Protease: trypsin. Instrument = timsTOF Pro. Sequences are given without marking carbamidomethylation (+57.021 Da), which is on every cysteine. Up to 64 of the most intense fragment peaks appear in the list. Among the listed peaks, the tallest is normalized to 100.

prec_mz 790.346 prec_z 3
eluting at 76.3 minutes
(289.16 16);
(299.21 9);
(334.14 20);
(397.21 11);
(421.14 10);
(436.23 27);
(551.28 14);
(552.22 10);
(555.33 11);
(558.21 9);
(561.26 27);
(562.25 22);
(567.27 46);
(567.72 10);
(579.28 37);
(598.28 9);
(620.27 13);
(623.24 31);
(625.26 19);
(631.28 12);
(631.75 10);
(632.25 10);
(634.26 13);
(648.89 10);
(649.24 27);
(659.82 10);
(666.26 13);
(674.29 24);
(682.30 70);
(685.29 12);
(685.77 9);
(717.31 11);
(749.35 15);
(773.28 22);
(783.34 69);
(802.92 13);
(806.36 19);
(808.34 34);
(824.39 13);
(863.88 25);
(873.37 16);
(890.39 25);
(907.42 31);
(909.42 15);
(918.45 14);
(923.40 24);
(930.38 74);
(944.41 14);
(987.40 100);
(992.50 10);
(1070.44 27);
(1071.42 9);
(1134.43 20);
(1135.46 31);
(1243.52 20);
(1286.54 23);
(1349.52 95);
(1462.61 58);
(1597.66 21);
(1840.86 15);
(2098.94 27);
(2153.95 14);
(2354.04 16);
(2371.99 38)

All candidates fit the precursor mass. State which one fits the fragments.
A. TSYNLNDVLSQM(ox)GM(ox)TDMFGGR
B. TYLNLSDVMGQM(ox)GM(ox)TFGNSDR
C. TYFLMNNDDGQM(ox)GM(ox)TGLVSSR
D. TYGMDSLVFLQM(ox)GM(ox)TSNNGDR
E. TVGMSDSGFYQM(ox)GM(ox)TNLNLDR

TSYNLNDVLSQM(ox)GM(ox)TDMFGGR, labeled A. How many b and y ions match? 15 for A, 0 for B, 0 for C, 0 for D and 1 for E.

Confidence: firm
Assigned peaks: 289.16 = y3; 334.14 = b3-H2O; 421.14 = int(GM(ox)TD); 436.23 = y4; 551.28 = a5; 561.26 = b5-H2O; 562.25 = b5-NH3; 567.27 = y5; 567.72 = y10++; 579.28 = b5; 623.24 = y11-NH3++; 631.75 = y11++; 632.25 = y11++ 13C; 666.26 = y12-H2O++; 682.30 = y6; 783.34 = y7; 808.34 = b7; 890.39 = b8-NH3; 907.42 = b8; 923.40 = y9-CH4SO; 930.38 = y8; 987.40 = y9; 1134.43 = y10; 1349.52 = y12; 1462.61 = y13